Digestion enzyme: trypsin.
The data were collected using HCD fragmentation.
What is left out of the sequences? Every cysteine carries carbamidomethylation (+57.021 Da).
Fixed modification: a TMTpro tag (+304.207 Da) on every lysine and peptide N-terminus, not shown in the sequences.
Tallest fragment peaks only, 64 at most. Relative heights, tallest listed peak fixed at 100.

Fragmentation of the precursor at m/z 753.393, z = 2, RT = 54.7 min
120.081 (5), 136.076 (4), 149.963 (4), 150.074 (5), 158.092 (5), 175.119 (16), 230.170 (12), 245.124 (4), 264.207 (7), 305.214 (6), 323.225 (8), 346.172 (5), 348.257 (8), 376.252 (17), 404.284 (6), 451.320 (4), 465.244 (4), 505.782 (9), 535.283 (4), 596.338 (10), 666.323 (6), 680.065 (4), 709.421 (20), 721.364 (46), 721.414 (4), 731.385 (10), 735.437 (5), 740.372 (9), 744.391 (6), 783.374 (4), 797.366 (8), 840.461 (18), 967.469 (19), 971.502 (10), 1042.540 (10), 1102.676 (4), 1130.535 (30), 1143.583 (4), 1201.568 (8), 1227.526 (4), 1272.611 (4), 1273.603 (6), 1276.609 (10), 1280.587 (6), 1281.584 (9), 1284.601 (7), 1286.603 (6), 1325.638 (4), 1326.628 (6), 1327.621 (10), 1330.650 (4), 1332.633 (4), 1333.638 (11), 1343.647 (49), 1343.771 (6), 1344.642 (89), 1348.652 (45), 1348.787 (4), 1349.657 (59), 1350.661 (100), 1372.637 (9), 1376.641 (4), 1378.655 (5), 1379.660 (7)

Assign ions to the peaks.
mz,ion
175.12,y1
535.28,y5
666.32,y6
797.37,y7
967.47,y9
1130.54,y10
376.25,b1
596.34,b3
709.42,b4
840.46,b5
971.50,b6
1042.54,b7
1143.58,b8
158.09,y1-NH3
245.12,y2-NH3
346.17,y3-NH3
348.26,a1
744.39,prec-H2O^2
136.08,Imm-Y
305.21,tag ion

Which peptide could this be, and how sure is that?
AYGLMMATTSR
Confidence: 99%

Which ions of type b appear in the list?
b1, b3, b4, b5, b6, b7 and b8.

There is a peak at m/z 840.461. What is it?
m/z 840.461 corresponds to b5, i.e. the first 5 residues (AYGLM), charge 1+.